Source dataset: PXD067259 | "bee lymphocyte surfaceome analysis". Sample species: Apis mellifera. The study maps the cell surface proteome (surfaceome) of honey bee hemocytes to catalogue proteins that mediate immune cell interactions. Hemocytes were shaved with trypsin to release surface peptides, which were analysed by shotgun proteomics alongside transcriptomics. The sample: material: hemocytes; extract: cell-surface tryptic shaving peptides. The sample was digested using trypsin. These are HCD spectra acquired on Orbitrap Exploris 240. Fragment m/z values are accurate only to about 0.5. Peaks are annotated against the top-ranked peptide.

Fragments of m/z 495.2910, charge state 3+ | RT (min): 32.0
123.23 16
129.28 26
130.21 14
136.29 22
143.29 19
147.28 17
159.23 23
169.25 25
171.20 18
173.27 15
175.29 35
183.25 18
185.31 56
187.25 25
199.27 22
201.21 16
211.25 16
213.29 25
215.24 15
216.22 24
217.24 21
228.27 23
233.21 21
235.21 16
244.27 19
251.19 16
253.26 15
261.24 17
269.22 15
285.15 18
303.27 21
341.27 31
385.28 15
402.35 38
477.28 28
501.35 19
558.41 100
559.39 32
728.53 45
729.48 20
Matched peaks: 175.29 [y1 +R], 303.27 [y2 +Q], 402.35 [y3 +V], 501.35 [y4 +V], 558.41 [y5 +G], 728.53 [y7 +GL], 213.29 [b2 +LV], 385.28 [y3-NH3], 185.31 [a2], 559.39 [y5 isotope], 729.48 [y7 isotope]
Best candidate: LVTGGASGLGLGVVQR (confidence 0.90)
Mods: none
Elemental formula: C64H114N20O20
Monoisotopic mass: 1482.8518 Da
Precursor mass error: -0.4 ppm
Share of listed intensity explained: 42%
Backbone bonds with an ion: 7 of 15
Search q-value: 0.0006
Taxon: Apis mellifera
Measured neutral mass: 1482.851 Da
Specificity: one end was not made by the enzyme